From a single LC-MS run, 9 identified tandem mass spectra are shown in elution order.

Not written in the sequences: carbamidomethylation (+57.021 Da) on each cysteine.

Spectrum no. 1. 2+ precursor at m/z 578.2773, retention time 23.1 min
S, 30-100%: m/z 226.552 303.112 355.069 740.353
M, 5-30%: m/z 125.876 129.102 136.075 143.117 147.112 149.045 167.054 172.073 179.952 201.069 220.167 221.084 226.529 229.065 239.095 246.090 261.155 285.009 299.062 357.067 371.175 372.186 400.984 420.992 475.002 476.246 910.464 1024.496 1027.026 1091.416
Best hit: MNGLYTSQNK
ID confidence: very high, 99%
Mods: none; Elemental formula: C48H78N14O17S; Cleavages seen: 7 of 9; Order taken from the database: Y5-T6, S7-Q8
Peak identities: [(129.102, "y1-H2O"), (136.075, "immonium Y"), (147.112, "y1"), (229.065, "b2-NH3"), (246.090, "b2"), (261.155, "y2"), (303.112, "b3"), (372.186, "y3-NH3"), (476.246, "y4"), (740.353, "y6"), (910.464, "y8"), (1024.496, "y9")]

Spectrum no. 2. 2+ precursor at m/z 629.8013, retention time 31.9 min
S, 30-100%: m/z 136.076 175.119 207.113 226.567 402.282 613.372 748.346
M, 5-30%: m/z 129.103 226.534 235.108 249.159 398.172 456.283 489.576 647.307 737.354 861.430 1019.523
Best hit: AYYITGQDAEK
ID confidence: high, 90%
Mods: none; Elemental formula: C56H83N13O20; Cleavages seen: 4 of 10; Order taken from the database: A1-Y2, G6-K11
Peak identities: [(129.103, "y1-H2O"), (136.076, "immonium Y"), (207.113, "a2"), (235.108, "b2"), (398.172, "b3"), (647.307, "y6"), (748.346, "y7"), (861.430, "y8")]

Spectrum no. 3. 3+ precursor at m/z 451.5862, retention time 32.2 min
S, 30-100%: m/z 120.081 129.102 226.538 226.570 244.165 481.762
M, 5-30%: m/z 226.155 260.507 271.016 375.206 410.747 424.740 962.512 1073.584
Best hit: HGRPSITVNFPK
ID confidence: high, 90%
Mods: none; Elemental formula: C61H97N19O16; Cleavages seen: 4 of 11; Order taken from the database: H1-T7, P11-K12
Peak identities: [(120.081, "immonium F"), (129.102, "y1-H2O"), (226.155, "y2-H2O"), (244.165, "y2"), (375.206, "b7++"), (424.740, "b8++"), (481.762, "b9++"), (962.512, "b9")]

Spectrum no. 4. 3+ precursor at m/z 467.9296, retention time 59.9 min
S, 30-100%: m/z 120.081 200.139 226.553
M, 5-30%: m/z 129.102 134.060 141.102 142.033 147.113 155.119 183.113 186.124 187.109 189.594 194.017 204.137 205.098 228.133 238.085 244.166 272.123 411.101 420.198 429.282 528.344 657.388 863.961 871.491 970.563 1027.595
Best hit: NIFGVDVEVGKPK
ID confidence: very high, 99%
Mods: none; Elemental formula: C64H104N16O19; Cleavages seen: 9 of 12; Order taken from the database: N1-I2, D6-V7, G10-K11
Peak identities: [(120.081, "immonium F"), (129.102, "y1-H2O"), (147.113, "y1"), (186.124, "GK internal"), (200.139, "a2"), (205.098, "FG internal"), (228.133, "b2"), (244.166, "y2"), (272.123, "GVD internal"), (429.282, "y4"), (528.344, "y5"), (657.388, "y6"), (871.491, "y8"), (970.563, "y9"), (1027.595, "y10")]

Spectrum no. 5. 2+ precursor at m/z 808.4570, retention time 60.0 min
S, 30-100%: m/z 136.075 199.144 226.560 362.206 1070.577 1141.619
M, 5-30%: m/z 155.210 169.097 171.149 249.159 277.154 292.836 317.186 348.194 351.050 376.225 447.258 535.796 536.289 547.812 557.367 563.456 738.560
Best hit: VVYIAPSNTNPLVTK
ID confidence: high, 90%
Mods: none; Elemental formula: C74H122N18O22; Cleavages seen: 5 of 14; Order taken from the database: P6-N10, P11-K15
Peak identities: [(136.075, "immonium Y"), (169.097, "AP internal"), (171.149, "a2"), (199.144, "b2"), (249.159, "YI-CO internal"), (277.154, "YI internal"), (362.206, "b3"), (376.225, "VYI internal"), (447.258, "VYIA internal"), (535.796, "y10++"), (557.367, "y5"), (1070.577, "y10"), (1141.619, "y11")]

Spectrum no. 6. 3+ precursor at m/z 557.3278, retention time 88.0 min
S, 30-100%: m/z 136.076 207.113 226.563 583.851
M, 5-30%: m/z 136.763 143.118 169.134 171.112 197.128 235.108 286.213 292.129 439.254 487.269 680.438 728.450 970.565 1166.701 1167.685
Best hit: AYGIVPVEIKLPWGK
ID confidence: high, 90%
Mods: none; Elemental formula: C82H128N18O19; Cleavages seen: 6 of 14; Order taken from the database: A1-Y2, I4-V5, P6-V7, E8-I9, K10-L11, P12-K15
Peak identities: [(136.076, "immonium Y"), (143.118, "GI-CO internal"), (169.134, "VP-CO internal"), (171.112, "GI internal"), (197.128, "VP internal"), (207.113, "a2"), (235.108, "b2"), (292.129, "b3"), (439.254, "PVEI internal"), (487.269, "y4"), (583.851, "y10++"), (680.438, "PVEIKL internal"), (728.450, "y6"), (970.565, "y8"), (1166.701, "y10")]

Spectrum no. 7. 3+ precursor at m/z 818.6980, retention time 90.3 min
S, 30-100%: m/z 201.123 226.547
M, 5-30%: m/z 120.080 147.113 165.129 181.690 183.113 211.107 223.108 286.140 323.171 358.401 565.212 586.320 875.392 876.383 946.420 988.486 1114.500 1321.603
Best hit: EVGMFDVSHMGEFICEGPDAVK
ID confidence: high, 90%
Mods: only the fixed ones; Elemental formula: C106H160N26O35S3; Cleavages seen: 6 of 21; Order taken from the database: E1-G3, M4-M10, G11-F13, C15-E16, G17-V21
Peak identities: [(120.080, "immonium F"), (147.113, "y1"), (201.123, "a2"), (211.107, "b2-H2O"), (286.140, "b3"), (586.320, "y6"), (875.392, "y8"), (988.486, "y9"), (1321.603, "y12")]

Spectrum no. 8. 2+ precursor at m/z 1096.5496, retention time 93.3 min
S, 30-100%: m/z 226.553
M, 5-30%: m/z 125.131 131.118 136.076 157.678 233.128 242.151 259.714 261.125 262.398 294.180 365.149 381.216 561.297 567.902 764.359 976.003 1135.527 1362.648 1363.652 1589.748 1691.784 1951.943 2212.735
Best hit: LQPYTNLNLEEIGYYSFK
ID confidence: high, 90%
Mods: none; Elemental formula: C103H150N22O31; Cleavages seen: 6 of 17; Order taken from the database: L1-Q2, P3-L7, N8-L9, E10-I12, G13-Y15, F17-K18
Peak identities: [(136.076, "immonium Y"), (242.151, "b2"), (294.180, "y2"), (381.216, "y3"), (764.359, "y6"), (1135.527, "y9"), (1362.648, "y11"), (1363.652, "y11 M+1")]

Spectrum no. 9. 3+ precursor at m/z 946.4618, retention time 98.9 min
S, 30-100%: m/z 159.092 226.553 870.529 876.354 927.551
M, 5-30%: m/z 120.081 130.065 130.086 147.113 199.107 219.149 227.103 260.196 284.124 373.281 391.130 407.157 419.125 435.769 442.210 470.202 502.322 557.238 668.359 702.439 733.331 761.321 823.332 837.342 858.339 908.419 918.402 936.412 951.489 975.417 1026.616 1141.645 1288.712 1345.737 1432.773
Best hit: VFTCEEGIPEGWSGFDVGPASIELIK
ID confidence: very high, 99%
Mods: only the fixed ones; Elemental formula: C129H193N29O41S; Cleavages seen: 14 of 25; Order taken from the database: V1-G7, P9-W12, P19-A20, S21-I22
Peak identities: [(120.081, "immonium F"), (130.086, "y1-NH3"), (147.113, "y1"), (159.092, "immonium W"), (199.107, "PE-CO internal"), (219.149, "a2"), (227.103, "PE internal"), (260.196, "y2"), (284.124, "PEG internal"), (373.281, "y3"), (391.130, "TCE internal"), (407.157, "SGFD internal"), (419.125, "CEE internal"), (435.769, "y8++"), (470.202, "PEGW internal"), (502.322, "y4"), (557.238, "PEGWS internal"), (702.439, "y6"), (823.332, "b7"), (870.529, "y8"), (908.419, "a8"), (918.402, "b8-H2O"), (927.551, "y9"), (936.412, "b8"), (951.489, "y18++"), (1026.616, "y10"), (1141.645, "y11"), (1288.712, "y12"), (1345.737, "y13"), (1432.773, "y14")]

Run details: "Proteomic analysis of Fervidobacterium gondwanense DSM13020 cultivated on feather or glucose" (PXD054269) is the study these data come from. Taxonomy: Fervidobacterium gondwanense DSM 13020. Proteins extracted by bead-beating, short SDS-PAGE migration, single band excised, cysteine alkylation, trypsin digestion; peptides analysed on Orbitrap Exploris 480 in data-dependent mode; spectral counting quantification. Sample conditions: strain: DSM 13020; genome: CP126501. Digestion enzyme: trypsin. The data come from Orbitrap Exploris 480.